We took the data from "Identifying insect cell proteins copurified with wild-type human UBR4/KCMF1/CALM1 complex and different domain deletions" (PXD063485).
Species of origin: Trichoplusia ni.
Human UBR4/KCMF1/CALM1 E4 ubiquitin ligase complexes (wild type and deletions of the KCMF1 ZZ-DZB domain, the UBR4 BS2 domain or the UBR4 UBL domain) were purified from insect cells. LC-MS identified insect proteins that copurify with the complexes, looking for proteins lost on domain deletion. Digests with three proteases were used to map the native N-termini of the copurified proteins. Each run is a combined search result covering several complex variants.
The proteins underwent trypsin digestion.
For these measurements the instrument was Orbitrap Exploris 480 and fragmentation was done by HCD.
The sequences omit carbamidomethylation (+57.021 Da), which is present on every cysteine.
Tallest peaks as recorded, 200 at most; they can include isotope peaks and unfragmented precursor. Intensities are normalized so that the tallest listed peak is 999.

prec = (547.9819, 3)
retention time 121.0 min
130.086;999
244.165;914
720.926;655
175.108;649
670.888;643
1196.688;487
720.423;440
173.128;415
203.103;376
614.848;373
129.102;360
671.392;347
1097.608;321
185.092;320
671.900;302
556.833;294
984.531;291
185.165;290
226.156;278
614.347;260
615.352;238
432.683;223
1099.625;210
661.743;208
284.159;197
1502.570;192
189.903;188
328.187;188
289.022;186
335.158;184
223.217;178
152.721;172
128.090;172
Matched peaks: 129.102 (y1-H2O), 130.086 (y1-NH3), 175.108 (a2), 185.092 (b2-H2O), 203.103 (b2), 226.156 (y2-H2O), 244.165 (y2), 284.159 (b3-H2O), 328.187 (int VLD), 556.833 (y9++), 614.347 (y10++), 614.848 (y10++ isotope), 615.352 (y10++ 2nd isotope), 670.888 (y11++), 671.392 (y11++ isotope), 671.900 (y11++ 2nd isotope), 720.423 (y12++), 720.926 (y12++ isotope)
Best match: TTVLDVMQRLLQPK
Probability: 90%
PTMs: none; Chemical formula: C72H128N20O21S; Mass error: -2.7 ppm; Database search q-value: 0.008; From protein: Tubulin gamma chain (LOC113497039, A0A7E5VVX2); Position in protein: 291-304; Taxon: Trichoplusia ni; Measured neutral mass: 1640.924 Da; Order not shown by the fragments: V6-Q12, P13-K14